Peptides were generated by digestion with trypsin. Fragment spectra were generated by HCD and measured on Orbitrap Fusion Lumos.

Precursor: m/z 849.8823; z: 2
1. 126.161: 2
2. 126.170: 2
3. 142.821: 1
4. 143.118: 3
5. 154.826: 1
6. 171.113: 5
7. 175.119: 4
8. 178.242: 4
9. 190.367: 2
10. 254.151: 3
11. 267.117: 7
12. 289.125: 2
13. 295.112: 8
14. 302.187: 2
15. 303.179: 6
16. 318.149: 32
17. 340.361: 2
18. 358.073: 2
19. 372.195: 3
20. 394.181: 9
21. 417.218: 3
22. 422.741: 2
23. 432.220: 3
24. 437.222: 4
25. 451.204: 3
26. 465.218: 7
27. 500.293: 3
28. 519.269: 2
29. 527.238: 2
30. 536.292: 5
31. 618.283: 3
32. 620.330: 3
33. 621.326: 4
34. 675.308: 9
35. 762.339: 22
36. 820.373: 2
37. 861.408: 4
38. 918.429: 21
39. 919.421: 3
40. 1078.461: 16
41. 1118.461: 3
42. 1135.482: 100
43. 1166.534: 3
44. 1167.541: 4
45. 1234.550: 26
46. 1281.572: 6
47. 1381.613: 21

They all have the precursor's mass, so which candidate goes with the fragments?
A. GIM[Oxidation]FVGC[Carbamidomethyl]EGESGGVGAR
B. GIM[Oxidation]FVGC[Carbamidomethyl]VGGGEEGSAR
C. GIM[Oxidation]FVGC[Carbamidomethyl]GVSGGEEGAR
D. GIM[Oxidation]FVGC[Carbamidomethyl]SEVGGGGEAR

GIM[Oxidation]FVGC[Carbamidomethyl]GVSGGEEGAR, choice C.

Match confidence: high
Marked peaks: y12 1135.48 | b3 318.15 | y13 1234.55 | y8 762.34 | y10 918.43 | y14 1381.61 | y11 1078.46 | y7 675.31 | internal-M[Oxidation]FV 394.18 | internal-M[Oxidation]F 295.11 | b4 465.22 | internal-M[Oxidation]F-CO 267.12 | y3 303.18 | b2 171.11 | y1 175.12 | y9 861.41 | a4 437.22 | b3-CH4SO 254.15 | b9-H2O 919.42 | y4 432.22 | y10-NH3++ 451.20 | y12-NH3 1118.46 | a2 143.12 | y6 618.28